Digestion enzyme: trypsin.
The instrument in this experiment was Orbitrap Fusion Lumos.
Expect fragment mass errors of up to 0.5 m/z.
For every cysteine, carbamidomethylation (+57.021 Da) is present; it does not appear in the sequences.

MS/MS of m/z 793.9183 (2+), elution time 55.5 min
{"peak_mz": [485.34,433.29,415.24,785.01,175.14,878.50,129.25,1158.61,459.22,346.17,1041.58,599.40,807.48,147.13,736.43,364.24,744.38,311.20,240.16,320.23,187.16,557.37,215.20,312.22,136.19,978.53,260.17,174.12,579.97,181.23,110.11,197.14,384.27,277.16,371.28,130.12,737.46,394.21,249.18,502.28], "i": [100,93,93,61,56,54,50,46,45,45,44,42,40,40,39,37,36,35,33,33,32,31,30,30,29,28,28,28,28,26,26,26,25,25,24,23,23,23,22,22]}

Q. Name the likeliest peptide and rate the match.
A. ITW[+31.9898]LYAAHNPQLK (confidence 90%)

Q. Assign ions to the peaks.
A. imm H = 110.11, imm Y = 136.19, y1 = 147.13, a2 = 187.16, b2-H2O = 197.14, b2 = 215.20, y2 = 260.17, y3-NH3 = 371.28, b3-H2O = 415.24, b3 = 433.29, y4 = 485.34, y5 = 599.40, y6 = 736.43, y6 M+1 = 737.46, parent-H2O 2+ = 785.01, y7 = 807.48, y8 = 878.50, y9 = 1041.58